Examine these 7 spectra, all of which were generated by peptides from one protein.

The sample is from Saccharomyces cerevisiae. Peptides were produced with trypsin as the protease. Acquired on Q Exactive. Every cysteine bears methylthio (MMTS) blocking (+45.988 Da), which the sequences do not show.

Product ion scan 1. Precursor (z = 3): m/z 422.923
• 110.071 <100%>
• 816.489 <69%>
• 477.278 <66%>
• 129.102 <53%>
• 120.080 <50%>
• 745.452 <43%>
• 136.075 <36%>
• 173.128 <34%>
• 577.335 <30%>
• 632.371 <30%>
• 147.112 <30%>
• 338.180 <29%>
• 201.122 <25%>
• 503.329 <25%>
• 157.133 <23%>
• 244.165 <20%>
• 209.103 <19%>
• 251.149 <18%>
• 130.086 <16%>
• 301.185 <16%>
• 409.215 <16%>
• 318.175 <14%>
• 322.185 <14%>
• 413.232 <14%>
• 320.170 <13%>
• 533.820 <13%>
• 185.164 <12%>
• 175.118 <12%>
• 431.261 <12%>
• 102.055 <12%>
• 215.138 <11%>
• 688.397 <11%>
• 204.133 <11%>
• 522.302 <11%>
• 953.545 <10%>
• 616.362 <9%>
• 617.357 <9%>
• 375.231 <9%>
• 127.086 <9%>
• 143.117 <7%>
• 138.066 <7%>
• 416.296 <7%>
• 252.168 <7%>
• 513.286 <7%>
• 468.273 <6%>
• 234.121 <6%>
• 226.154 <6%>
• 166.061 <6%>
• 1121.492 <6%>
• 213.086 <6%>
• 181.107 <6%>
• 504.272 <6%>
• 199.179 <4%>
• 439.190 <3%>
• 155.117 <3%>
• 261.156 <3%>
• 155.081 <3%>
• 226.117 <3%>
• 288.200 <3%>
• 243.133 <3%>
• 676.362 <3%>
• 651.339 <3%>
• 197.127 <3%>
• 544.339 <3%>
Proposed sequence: LSLHALESLRK
Conf.: 99%
Interpreted peaks: 110.071 imm H, 816.489 y7, 477.278 y8 2+, 129.102 y1-H2O, 745.452 y6, 173.128 a2, 577.335 y10 2+, 632.371 y5, 147.112 y1, 338.180 SLH internal, 201.122 b2, 503.329 y4, 209.103 HA internal, 251.149 LH internal, 130.086 y1-NH3, 409.215 SLHA internal, 322.185 LHA internal, 320.170 SLH-H2O internal, 533.820 y9 2+, 102.055 imm E, 215.138 LE-CO internal, 522.302 b5, 953.545 y8, 416.296 y3, 252.168 y4 2+, 468.273 y8-H2O 2+, 181.107 HA-CO internal, 243.133 LE internal

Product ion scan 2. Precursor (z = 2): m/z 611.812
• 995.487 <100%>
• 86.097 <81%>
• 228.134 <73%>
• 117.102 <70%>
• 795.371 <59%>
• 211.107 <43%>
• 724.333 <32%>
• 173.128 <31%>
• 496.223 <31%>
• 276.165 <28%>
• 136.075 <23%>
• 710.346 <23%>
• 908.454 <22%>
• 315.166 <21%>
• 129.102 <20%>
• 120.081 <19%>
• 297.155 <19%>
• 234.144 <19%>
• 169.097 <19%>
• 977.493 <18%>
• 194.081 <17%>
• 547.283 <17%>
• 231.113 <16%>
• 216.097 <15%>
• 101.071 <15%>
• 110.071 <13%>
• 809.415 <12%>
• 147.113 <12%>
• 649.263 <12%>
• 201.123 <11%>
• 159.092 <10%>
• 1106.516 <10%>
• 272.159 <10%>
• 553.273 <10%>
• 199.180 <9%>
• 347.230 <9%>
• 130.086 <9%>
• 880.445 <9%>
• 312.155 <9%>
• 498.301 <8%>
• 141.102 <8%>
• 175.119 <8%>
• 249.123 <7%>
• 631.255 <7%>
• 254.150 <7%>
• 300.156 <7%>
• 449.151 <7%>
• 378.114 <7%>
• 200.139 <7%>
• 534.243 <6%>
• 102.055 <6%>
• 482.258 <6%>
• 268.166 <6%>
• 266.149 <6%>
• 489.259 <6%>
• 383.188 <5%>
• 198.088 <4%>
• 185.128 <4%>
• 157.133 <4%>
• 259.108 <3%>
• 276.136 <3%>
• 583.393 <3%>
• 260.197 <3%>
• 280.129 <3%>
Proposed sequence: VQSLALDCLSK
Conf.: 99%
Interpreted peaks: 995.487 y9, 86.097 imm L/I, 228.134 b2, 795.371 y7, 211.107 b2-NH3, 724.333 y6, 173.128 SL-CO internal, 496.223 y4, 908.454 y8, 315.166 b3, 129.102 y1-H2O, 297.155 b3-H2O, 234.144 y2, 216.097 QS internal, 101.071 imm Q, 147.113 y1, 201.123 SL internal, 1106.516 y10-NH3, 272.159 SLA internal, 553.273 y10-H2O 2+, 347.230 y3, 130.086 y1-NH3, 254.150 SLA-H2O internal, 300.156 ALD internal, 449.151 ALDC internal, 378.114 LDC internal, 200.139 a2, 482.258 b5-NH3, 198.088 QS-H2O internal, 185.128 LA internal, 157.133 LA-CO internal

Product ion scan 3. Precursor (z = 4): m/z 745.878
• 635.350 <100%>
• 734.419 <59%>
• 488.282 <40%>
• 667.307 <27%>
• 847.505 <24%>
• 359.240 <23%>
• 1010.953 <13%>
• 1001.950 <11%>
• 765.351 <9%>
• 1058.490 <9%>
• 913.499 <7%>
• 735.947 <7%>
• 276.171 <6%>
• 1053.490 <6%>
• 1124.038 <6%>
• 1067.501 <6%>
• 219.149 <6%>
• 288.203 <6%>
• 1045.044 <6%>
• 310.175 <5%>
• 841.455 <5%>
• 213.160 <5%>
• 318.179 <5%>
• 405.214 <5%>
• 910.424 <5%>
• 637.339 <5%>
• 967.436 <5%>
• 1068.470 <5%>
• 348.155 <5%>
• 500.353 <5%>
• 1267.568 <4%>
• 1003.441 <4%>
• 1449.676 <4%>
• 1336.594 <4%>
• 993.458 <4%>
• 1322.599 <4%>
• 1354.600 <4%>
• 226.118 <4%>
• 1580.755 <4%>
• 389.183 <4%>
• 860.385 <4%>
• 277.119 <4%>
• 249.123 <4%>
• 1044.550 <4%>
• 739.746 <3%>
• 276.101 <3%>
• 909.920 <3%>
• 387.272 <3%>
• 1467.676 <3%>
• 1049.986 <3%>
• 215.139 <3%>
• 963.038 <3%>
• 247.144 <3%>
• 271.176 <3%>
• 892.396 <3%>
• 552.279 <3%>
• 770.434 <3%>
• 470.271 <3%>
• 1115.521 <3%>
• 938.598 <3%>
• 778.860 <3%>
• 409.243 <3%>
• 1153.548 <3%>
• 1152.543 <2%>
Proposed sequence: FKEFDPQTTNNPHYVDSILVFEALR
Conf.: 99%
Interpreted peaks: 635.350 y5, 734.419 y6, 488.282 y4, 667.307 b5, 847.505 y7, 359.240 y3, 1010.953 b17 2+, 1001.950 b17-H2O 2+, 1058.490 b18-H2O 2+, 276.171 b2, 1124.038 b19 2+, 1067.501 b18 2+, 219.149 VF-CO internal, 288.203 y2, 1045.044 y18 2+, 213.160 LV internal, 318.179 y5 2+, 405.214 b3, 910.424 b15 2+ M+1, 967.436 b16 2+, 348.155 FEA internal, 993.458 b8, 1322.599 b11, 226.118 PQ internal, 860.385 b14 2+, 277.119 EF internal, 249.123 EF-CO internal, 909.920 b15 2+, 247.144 VF internal, 271.176 y2-NH3, 552.279 b4, 470.271 y4-H2O, 1115.521 b19-NH3 2+, 778.860 b13 2+

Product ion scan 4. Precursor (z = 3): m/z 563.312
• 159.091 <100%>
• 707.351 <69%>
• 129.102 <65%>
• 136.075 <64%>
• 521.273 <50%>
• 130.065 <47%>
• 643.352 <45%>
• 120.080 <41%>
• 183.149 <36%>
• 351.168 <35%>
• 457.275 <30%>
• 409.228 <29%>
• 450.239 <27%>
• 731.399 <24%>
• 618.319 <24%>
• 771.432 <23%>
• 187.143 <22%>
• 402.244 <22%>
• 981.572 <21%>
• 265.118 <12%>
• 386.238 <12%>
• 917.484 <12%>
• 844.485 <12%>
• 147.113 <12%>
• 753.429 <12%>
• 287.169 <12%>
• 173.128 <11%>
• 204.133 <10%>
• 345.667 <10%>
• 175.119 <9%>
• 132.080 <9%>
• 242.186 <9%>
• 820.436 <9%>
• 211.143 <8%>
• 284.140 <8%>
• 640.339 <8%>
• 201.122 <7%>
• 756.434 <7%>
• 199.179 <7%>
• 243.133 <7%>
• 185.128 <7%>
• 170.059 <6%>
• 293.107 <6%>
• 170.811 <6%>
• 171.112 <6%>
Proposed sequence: IKLEWTPLWAVM[Oxidation]GK
Conf.: 99%
Interpreted peaks: 159.091 imm W, 707.351 y6, 129.102 y1-H2O, 521.273 y5, 643.352 y6-CH4SO, 351.168 y3, 457.275 y5-CH4SO, 450.239 y4, 771.432 b6, 981.572 b8, 386.238 y4-CH4SO, 917.484 y8, 147.113 y1, 753.429 b6-H2O, 287.169 y3-CH4SO, 204.133 y2, 345.667 y6-NH3 2+, 242.186 b2, 820.436 y7, 756.434 y7-CH4SO

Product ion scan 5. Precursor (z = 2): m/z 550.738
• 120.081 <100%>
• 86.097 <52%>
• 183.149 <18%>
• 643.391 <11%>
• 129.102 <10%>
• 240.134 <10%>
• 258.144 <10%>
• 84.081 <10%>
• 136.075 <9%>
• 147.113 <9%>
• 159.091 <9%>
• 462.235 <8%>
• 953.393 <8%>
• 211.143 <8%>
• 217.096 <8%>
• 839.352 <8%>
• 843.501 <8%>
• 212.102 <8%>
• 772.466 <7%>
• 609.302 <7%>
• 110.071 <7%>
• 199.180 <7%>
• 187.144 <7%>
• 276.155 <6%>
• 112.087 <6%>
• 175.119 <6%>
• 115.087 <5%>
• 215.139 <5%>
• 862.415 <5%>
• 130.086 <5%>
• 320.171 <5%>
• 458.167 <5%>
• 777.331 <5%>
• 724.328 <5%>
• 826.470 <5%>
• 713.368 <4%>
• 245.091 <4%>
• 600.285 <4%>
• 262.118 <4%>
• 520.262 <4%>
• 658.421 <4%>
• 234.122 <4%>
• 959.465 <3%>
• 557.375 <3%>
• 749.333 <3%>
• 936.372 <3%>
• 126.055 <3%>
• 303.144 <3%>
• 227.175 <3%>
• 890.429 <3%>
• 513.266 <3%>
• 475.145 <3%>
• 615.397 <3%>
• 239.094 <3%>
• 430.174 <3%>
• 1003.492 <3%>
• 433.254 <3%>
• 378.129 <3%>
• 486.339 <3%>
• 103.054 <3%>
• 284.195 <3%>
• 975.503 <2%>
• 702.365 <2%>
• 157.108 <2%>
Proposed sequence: FNDDFWEK
Conf.: 99%
Interpreted peaks: 120.081 imm F, 129.102 y1-H2O, 258.144 y2-H2O, 84.081 imm K-NH3, 147.113 y1, 159.091 imm W, 462.235 y3, 953.393 y7, 839.352 y6, 609.302 y4, 276.155 y2, 130.086 y1-NH3, 724.328 y5, 245.091 b2-NH3, 262.118 b2, 234.122 a2, 936.372 y7-NH3, 475.145 b4-NH3, 378.129 DDF internal

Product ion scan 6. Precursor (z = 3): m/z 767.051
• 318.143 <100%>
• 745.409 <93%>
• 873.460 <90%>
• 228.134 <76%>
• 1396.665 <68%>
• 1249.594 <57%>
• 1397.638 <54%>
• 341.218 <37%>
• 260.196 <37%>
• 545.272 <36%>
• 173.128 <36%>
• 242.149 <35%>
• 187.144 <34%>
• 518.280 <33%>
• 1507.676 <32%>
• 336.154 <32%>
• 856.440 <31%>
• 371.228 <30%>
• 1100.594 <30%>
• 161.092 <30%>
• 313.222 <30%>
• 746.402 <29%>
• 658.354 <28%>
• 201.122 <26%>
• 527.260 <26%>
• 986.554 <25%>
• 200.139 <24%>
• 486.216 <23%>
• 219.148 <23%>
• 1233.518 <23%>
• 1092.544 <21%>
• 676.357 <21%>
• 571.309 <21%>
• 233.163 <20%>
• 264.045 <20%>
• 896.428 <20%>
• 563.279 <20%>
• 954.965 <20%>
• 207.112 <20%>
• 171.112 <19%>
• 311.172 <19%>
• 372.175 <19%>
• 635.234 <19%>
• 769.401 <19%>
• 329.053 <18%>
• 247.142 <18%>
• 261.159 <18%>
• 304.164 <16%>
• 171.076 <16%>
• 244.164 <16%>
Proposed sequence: TSFVGALVQFCNLQNLEEIK
Conf.: 99%
Interpreted peaks: 318.143 b3-H2O, 745.409 y6, 873.460 y7, 228.134 VQ internal, 1396.665 y11, 1249.594 y10, 341.218 LVQ internal, 260.196 y2, 545.272 b6-H2O, 242.149 LQ internal, 518.280 y4, 1507.676 y12-NH3, 336.154 b3, 856.440 y7-NH3, 371.228 y3-H2O, 1100.594 y9, 161.092 a2, 658.354 b7-H2O, 986.554 y8, 200.139 VQ-CO internal, 486.216 NLEE internal, 219.148 FV-CO internal, 676.357 b7, 264.045 CN internal, 563.279 b6, 372.175 LEE internal, 247.142 FV internal, 304.164 FVG internal, 171.076 b2-H2O

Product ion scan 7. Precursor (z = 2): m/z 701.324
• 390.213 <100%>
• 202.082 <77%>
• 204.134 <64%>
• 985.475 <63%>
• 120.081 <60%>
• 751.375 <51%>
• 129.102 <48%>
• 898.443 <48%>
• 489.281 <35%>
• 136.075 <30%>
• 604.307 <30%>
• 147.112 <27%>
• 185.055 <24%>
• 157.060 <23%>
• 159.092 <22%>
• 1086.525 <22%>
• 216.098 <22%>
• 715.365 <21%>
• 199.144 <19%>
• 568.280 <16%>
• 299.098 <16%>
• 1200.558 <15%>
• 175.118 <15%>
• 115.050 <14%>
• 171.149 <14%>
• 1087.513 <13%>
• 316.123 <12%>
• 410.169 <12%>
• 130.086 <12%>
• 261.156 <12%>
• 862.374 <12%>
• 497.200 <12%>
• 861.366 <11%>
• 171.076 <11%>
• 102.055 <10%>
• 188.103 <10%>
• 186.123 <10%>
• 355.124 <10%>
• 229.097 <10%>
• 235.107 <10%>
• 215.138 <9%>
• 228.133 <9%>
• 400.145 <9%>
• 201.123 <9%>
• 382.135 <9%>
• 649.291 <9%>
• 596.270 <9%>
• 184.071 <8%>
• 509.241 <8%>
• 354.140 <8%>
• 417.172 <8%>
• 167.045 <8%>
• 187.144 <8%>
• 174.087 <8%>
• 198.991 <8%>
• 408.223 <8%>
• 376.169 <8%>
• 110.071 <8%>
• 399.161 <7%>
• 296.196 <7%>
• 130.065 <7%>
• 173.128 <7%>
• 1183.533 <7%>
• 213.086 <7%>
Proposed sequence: SNNTSFFDVWGK
Conf.: 99%
Interpreted peaks: 390.213 y3, 202.082 b2, 204.134 y2, 985.475 y8, 120.081 imm F, 751.375 y6, 129.102 y1-H2O, 898.443 y7, 489.281 y4, 604.307 y5, 147.112 y1, 185.055 b2-NH3, 159.092 imm W, 1086.525 y9, 216.098 NT internal, 299.098 b3-NH3, 1200.558 y10, 316.123 b3, 410.169 FFD internal, 130.086 y1-NH3, 497.200 SFFD internal, 188.103 NT-CO internal, 186.123 y2-H2O, 235.107 SF internal, 400.145 b4-NH3, 649.291 y11-NH3 2+, 184.071 b2-H2O, 509.241 FFDV internal, 417.172 b4, 174.087 a2, 399.161 b4-H2O, 1183.533 y10-NH3

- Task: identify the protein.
  ADP-ribosylation factor guanine nucleotide-exchange factor SEC7 (SEC7, P11075).